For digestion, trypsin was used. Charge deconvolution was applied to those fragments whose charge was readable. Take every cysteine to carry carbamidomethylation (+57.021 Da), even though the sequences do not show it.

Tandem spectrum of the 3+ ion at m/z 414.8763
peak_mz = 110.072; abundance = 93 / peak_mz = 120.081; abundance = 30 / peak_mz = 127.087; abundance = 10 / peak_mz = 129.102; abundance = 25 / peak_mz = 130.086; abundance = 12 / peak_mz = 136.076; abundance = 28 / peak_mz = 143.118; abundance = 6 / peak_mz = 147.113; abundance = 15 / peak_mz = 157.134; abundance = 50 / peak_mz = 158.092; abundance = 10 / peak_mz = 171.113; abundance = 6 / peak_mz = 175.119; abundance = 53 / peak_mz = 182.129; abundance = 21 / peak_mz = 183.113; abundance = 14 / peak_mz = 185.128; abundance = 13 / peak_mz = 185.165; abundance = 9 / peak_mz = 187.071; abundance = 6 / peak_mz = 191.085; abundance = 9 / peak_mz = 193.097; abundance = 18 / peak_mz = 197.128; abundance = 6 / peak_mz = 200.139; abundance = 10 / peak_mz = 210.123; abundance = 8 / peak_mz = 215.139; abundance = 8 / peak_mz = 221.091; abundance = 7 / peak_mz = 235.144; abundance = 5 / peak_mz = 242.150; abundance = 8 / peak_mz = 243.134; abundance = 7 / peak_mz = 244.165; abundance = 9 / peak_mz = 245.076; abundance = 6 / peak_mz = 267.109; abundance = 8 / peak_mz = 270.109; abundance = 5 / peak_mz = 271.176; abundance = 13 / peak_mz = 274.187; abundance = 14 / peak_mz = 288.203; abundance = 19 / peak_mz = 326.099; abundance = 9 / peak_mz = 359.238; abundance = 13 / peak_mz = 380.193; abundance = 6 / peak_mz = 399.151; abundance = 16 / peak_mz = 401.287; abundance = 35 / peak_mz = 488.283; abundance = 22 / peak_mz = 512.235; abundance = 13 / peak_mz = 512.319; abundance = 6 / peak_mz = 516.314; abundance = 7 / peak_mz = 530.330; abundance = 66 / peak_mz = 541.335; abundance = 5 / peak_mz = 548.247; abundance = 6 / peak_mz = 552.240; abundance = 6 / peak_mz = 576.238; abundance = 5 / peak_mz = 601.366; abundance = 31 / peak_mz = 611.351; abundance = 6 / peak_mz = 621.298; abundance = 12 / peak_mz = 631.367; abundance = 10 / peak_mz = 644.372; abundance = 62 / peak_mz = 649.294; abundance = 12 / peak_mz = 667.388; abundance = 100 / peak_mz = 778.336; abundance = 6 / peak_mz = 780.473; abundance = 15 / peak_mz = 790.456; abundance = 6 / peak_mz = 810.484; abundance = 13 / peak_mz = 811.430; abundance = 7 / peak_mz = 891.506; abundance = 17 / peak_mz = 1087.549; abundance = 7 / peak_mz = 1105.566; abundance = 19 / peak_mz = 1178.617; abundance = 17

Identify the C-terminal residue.
Residue: arginine (R).

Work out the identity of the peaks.
y1 +R 175.119 | y2 +I 288.203 | y3 +I 401.287 | y4 +E 530.330 | y5 +H 667.388 | y6 +I 780.473 | b5 576.238 | y1-NH3 158.092 | y2-NH3 271.176 | y4-H2O 512.319 | y7-H2O 891.506 | b3-CH4SO 270.109 | b4-CH4SO 399.151 | b5-CH4SO 512.235 | b6-CH4SO 649.294 | b7-CH4SO 778.336 | a2 191.085 | internal-EIH 380.193 | Imm-H 110.072

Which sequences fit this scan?
M[+15.9949]ADEIHEIIR (0.99)

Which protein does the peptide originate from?
Vinculin (LOC118280713, A0A9R0DJB7, Spodoptera frugiperda), residues 236 to 245 (shared; other genes: 1).

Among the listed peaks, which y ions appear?
y1, y2, y3, y4, y5 and y6.

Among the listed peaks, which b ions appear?
b5.

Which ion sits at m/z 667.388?
The peak at m/z 667.388 comes from y5, that is, the last 5 residues (HEIIR), charge 1+.